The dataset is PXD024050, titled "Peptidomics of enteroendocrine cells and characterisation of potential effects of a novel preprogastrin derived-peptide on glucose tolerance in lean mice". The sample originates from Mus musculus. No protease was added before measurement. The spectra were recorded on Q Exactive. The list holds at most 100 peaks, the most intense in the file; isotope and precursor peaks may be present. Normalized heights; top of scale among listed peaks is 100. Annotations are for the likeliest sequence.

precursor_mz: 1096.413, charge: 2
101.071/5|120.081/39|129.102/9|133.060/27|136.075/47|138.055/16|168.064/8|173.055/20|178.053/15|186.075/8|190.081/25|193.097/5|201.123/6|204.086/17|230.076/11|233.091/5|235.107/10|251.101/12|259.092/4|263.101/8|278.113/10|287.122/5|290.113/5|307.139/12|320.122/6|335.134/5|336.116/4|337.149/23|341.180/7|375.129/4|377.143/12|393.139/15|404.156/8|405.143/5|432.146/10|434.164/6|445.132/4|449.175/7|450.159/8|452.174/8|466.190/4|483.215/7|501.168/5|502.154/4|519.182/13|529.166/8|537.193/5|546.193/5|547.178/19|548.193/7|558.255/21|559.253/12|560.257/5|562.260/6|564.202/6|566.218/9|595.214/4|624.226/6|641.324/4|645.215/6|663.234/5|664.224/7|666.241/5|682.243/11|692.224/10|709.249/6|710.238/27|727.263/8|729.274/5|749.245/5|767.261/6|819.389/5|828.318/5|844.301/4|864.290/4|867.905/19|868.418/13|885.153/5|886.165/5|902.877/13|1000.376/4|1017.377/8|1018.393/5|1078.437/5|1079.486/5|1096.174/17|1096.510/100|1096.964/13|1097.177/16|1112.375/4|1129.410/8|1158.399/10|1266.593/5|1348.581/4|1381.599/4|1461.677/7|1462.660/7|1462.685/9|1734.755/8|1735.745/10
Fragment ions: 120.081 is immonium F; 133.060 is y1; 136.075 is immonium Y; 173.055 is y2-NH3; 190.081 is y2; 278.113 is internal-GGY; 307.139 is a4; 320.122 is y3-NH3; 335.134 is b4; 336.116 is internal-GYD; 337.149 is y3; 377.143 is internal-NDF; 393.139 is internal-YDN; 432.146 is b5-H2O; 434.164 is y4-H2O; 450.159 is b5; 452.174 is y4; 546.193 is b6-H2O; 547.178 is b6-NH3; 564.202 is b6; 566.218 is y5; 709.249 is b7-H2O; 710.238 is b7-NH3; 727.263 is b7; 729.274 is y6; 767.261 is b8-NH3; 1017.377 is y10; 1158.399 is b12-NH3
Best match: GGGYDNYGGGNYGSGSYNDFGN
Posterior probability: 99%
Mods: none
Calculated mass: 2190.8151 Da
Bonds covered: 11 of 21
Source protein: Heterogeneous nuclear ribonucleoproteins A2/B1 (Hnrnpa2b1, O88569)
Neutral mass: 2190.811 Da
Order taken from the database: G1-Y4, G8-Y12, G13-S16